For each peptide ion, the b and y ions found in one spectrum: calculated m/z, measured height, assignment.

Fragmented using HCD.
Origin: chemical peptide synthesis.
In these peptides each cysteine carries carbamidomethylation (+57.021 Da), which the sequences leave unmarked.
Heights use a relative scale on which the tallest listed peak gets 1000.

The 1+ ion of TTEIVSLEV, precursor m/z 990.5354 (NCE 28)
203.1026 (rel. 81) <b2>; 247.1288 (rel. 78) <y2>; 332.1452 (rel. 749) <b3>; 360.2129 (rel. 49) <y3>; 445.2293 (rel. 1000) <b4>; 447.2449 (rel. 47) <y4>
544.2977 (rel. 372) <b5>; 546.3134 (rel. 91) <y5>; 631.3297 (rel. 292) <b6>; 744.4138 (rel. 92) <b7>; 873.4564 (rel. 94) <b8>

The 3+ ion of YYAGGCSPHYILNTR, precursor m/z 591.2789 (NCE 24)
175.1190 (rel. 4) <y1>; 276.1666 (rel. 3) <y2>; 327.1339 (rel. 141) <b2>; 390.2096 (rel. 7) <y3>; 398.1711 (rel. 27) <b3>; 455.1925 (rel. 2) <b4>
458.7536 (rel. 5) <y7^2+>; 497.1978 (rel. 2) <b9^2+>; 503.2936 (rel. 14) <y4>; 507.2800 (rel. 14) <y8^2+>; 550.7960 (rel. 6) <y9^2+>; 616.3777 (rel. 15) <y5>
630.8113 (rel. 15) <y10^2+>; 659.3221 (rel. 43) <y11^2+>; 672.2446 (rel. 2) <b6>; 687.8328 (rel. 268) <y12^2+>; 723.3513 (rel. 1000) <y13^2+>; 759.2767 (rel. 2) <b7>
779.4410 (rel. 13) <y6>; 804.8830 (rel. 131) <y14^2+>; 916.4999 (rel. 4) <y7>; 1013.5527 (rel. 20) <y8>; 1100.5847 (rel. 7) <y9>

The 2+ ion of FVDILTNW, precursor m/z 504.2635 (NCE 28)
205.0972 (rel. 1000) <y1>; 247.1441 (rel. 488) <b2>; 319.1401 (rel. 459) <y2>; 362.1711 (rel. 867) <b3>; 420.1878 (rel. 179) <y3>; 475.2551 (rel. 587) <b4>
533.2719 (rel. 81) <y4>; 588.3392 (rel. 220) <b5>; 689.3868 (rel. 116) <b6>; 803.4298 (rel. 91) <b7>

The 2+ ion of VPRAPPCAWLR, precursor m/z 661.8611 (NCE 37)
175.1190 (rel. 726) <y1>; 197.1284 (rel. 135) <b2>; 261.1634 (rel. 34) <b5^2+>; 288.2030 (rel. 54) <y2>; 353.2296 (rel. 368) <b3>; 389.7051 (rel. 36) <b7^2+>
401.7051 (rel. 68) <y6^2+>; 424.2667 (rel. 142) <b4>; 425.2236 (rel. 34) <b8^2+>; 450.2314 (rel. 261) <y7^2+>; 474.2823 (rel. 71) <y3>; 518.2633 (rel. 55) <b9^2+>
545.3195 (rel. 62) <y4>; 563.8005 (rel. 167) <y9^2+>; 574.8053 (rel. 38) <b10^2+>; 612.3270 (rel. 230) <y10^2+>; 705.3501 (rel. 43) <y5>; 778.4028 (rel. 90) <b7>
802.4028 (rel. 247) <y6>; 849.4399 (rel. 307) <b8>; 899.4556 (rel. 1000) <y7>; 970.4927 (rel. 674) <y8>; 1035.5193 (rel. 201) <b9>; 1148.6034 (rel. 109) <b10>

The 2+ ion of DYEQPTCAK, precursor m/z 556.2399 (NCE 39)
147.1128 (rel. 93) <y1>; 218.1499 (rel. 118) <y2>; 279.0975 (rel. 366) <b2>; 288.6441 (rel. 91) <y5^2+>; 378.1806 (rel. 411) <y3>; 408.1401 (rel. 85) <b3>
479.2282 (rel. 241) <y4>; 576.2810 (rel. 1000) <y5>; 704.3396 (rel. 25) <y6>; 833.3822 (rel. 107) <y7>